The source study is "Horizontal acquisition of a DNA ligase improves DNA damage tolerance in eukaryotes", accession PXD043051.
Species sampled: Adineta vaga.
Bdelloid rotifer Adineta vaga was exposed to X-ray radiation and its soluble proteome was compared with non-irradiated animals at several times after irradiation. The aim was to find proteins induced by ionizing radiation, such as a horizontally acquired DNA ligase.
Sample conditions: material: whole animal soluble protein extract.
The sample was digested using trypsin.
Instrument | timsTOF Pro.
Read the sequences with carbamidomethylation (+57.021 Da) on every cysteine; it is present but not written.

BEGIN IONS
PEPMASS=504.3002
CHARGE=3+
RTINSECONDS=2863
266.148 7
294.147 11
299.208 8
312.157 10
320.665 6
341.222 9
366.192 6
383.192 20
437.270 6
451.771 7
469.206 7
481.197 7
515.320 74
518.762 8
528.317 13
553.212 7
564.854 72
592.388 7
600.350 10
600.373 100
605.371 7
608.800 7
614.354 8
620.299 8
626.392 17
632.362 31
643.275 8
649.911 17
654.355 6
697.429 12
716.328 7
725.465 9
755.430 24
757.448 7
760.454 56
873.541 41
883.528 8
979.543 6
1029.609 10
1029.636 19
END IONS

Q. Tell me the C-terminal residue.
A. Residue: lysine (K).

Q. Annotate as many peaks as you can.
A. 632.362 -> y5+ | 760.454 -> y6+ | 873.541 -> y7+ | 437.270 -> y7++ | 1029.636 -> y9+ | 515.320 -> y9++ | 564.854 -> y10++ | 600.373 -> y11++ | 649.911 -> y12++ | 312.157 -> b3+ | 383.192 -> b4+ | 614.354 -> y5-H2O+ | 294.147 -> b3-H2O+

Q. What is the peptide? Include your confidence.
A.
- [Gln->pyro-Glu]-QTVAVGVIKEVEKK [99%]